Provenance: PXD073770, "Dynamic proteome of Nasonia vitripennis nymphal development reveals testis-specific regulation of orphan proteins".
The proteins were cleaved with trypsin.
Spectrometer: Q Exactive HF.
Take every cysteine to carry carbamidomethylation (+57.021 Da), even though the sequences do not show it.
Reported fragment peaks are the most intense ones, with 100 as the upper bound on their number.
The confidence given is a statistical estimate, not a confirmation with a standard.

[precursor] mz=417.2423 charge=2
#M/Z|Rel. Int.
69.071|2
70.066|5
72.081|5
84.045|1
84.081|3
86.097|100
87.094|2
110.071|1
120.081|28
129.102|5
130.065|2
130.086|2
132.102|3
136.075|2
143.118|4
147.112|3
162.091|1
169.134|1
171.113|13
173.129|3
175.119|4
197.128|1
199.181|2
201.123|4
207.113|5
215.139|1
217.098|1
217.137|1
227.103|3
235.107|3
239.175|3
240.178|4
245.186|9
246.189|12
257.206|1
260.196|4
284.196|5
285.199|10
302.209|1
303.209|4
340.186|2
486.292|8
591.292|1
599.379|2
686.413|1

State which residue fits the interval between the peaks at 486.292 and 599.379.
A gap of 113.087 fits leucine or isoleucine (L/I), residue mass 113.084.

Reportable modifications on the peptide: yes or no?
No, none to report.

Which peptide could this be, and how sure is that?
FSLPEIK (very high, 99%)

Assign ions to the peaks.
86.097: immonium L/I, 120.081: immonium F, 486.292: y4, 129.102: y1-H2O, 70.066: immonium P, 207.113: a2, 201.123: internal-SL, 260.196: y2, 227.103: internal-PE, 173.129: internal-SL-CO, 84.081: immonium K-NH3, 147.112: y1, 235.107: b2, 340.186: internal-LPE, 130.086: y1-NH3, 599.379: y5, 217.098: b2-H2O, 686.413: y6, 84.045: immonium E-H2O

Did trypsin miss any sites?
No, none.